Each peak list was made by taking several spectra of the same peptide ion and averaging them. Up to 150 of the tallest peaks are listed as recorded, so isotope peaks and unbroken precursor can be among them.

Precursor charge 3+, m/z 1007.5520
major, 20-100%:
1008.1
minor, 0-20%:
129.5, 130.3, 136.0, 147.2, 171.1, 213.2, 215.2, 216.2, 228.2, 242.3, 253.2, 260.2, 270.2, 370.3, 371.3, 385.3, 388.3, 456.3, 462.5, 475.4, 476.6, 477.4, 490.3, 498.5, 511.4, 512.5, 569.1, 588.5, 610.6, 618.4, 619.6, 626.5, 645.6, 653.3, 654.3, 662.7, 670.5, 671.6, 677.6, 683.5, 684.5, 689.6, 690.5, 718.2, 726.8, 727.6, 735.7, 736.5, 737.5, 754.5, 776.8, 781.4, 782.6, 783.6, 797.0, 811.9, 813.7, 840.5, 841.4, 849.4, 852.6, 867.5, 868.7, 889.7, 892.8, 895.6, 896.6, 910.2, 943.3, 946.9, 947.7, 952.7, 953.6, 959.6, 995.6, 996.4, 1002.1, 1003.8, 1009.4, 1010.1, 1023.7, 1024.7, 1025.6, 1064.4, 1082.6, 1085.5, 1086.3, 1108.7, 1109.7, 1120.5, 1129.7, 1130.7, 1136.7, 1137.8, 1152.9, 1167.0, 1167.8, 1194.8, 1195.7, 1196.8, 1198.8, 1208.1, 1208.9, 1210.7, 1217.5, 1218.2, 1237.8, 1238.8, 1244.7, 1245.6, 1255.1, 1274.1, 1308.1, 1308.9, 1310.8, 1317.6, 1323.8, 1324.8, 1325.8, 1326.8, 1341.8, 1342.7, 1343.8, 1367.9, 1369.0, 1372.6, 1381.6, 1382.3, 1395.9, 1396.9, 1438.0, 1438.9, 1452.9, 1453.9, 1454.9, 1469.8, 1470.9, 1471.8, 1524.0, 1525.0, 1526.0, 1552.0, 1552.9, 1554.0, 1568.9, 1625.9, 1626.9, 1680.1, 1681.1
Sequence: LRDQLGVLGALTSAGVKPDGGYYTLSQIK
How sure: near certain, 99%
Residues the ladder does not order: L1-R2, Q4-L5
Fragment annotation:
y1+ 147.2
y2+ 260.2
y3+ 388.3
y4+ 475.4
y5+ 588.5
y7+ 852.6
y10+ 1129.7
y11+ 1244.7
y12+ 1341.8
y13+ 1469.8
y13++ 735.7
y14+ 1568.9
y15+ 1625.9
y16++ 849.4
b2+ 270.2
b3+ 385.3
b5+ 626.5
b6+ 683.5
b7+ 782.6
b8+ 895.6
b9+ 952.7
b10+ 1023.7
b10++ 512.5
b11+ 1136.7
b11++ 569.1
b12+ 1237.8
b12++ 619.6
b13+ 1324.8
b14+ 1395.9
b15+ 1452.9
b16+ 1552.0
b17+ 1680.1
b19++ 946.9
b21++ 1003.8
b22++ 1085.5
b23++ 1167.0
b24++ 1217.5
b26++ 1317.6
b27++ 1381.6
b28++ 1438.0
y3-H2O+ 370.3
y3-NH3+ 371.3
y12-H2O+ 1323.8
b2-NH3+ 253.2
a7+ 754.5
b7+ iso1 783.6
b8+ iso1 896.6
b9+ iso1 953.6
b10+ iso1 1024.7
y10+ iso1 1130.7
b11+ iso1 1137.8
b12+ iso1 1238.8
y11+ iso1 1245.6
b13+ iso1 1325.8
y12+ iso1 1342.7
b14+ iso1 1396.9
b15+ iso1 1453.9
y13+ iso1 1470.9
b16+ iso1 1552.9
y15+ iso1 1626.9
b17+ iso1 1681.1

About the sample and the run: The biological source of the sample is Zea mays. Precursor fragmentation: HCD. Low-resolution MS/MS; allow 0.5 m/z on fragment masses.